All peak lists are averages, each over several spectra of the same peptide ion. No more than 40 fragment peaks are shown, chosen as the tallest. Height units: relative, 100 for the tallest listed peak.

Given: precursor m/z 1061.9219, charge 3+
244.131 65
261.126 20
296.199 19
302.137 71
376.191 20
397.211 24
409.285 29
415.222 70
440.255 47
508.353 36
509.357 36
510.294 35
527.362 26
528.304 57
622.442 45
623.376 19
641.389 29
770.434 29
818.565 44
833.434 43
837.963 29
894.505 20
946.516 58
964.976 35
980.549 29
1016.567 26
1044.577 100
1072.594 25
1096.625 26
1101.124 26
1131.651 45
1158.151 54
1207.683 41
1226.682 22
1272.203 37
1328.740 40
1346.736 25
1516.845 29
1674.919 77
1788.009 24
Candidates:
#1 TAELLLEVNLGATAIGTGLNTPKEYSPLAVK: confident, 99%
Mods: none
Chemical formula: C143H239N35O46
Protein: Aspartate ammonia-lyase (aspA, P0AC38)
Residues: 221-251
Order not fixed by the main ion series: T1-E3, G11-A12, T13-A14, G16-T17, G18-L19, N20-T21, P22-S26, P27-K31
Annotated peaks: [(1044.577, "y21++"), (1674.919, "y16"), (302.137, "b3"), (415.222, "b4"), (244.131, "int. ATA"), (528.304, "b5"), (1158.151, "y23++"), (1131.651, "y10"), (1207.683, "y24++"), (1328.740, "y26++"), (1272.203, "y25++"), (510.294, "b5-H2O"), (980.549, "y19++"), (641.389, "b6"), (1516.845, "y14"), (837.963, "y16++"), (770.434, "b7"), (527.362, "y5"), (1096.625, "b10"), (1101.124, "y22++"), (1346.736, "y12"), (397.211, "b4-H2O"), (1788.009, "y17"), (894.505, "y17++"), (623.376, "b6-H2O")]

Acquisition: This one is from Escherichia coli. Fragmentation technique: HCD.